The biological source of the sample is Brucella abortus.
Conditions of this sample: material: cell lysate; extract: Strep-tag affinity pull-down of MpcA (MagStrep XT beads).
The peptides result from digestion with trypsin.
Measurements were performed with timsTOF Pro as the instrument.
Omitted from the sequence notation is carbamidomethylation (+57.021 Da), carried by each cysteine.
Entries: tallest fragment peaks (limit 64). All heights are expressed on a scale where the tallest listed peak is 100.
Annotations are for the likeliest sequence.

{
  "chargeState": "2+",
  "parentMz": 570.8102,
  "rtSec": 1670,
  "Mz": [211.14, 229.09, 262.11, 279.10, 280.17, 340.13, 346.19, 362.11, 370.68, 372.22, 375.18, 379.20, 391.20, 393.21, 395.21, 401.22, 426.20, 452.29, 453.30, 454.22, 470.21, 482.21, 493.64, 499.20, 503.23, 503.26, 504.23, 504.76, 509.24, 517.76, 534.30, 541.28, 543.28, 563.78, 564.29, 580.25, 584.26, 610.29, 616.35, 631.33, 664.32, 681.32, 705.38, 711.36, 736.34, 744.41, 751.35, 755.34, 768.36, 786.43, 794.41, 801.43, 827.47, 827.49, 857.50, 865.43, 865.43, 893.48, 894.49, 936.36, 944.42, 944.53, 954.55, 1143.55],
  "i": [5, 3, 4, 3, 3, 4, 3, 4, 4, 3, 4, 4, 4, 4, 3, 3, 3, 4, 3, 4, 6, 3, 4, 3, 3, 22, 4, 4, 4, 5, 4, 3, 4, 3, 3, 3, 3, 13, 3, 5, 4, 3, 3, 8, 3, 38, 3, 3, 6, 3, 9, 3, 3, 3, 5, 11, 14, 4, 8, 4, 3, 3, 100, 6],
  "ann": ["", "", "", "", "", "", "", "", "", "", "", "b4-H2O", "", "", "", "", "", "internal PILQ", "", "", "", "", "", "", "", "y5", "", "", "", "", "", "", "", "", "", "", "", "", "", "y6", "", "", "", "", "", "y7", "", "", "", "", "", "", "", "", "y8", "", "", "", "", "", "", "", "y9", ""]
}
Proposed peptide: GEPILQPMAGK (99%)
PTMs: none | Precursor mass error: +4.4 ppm | Bonds covered: 5 of 10 | Precursor neutral mass: 1139.606 Da | Order not shown by the fragments: G1-E2, P7-K11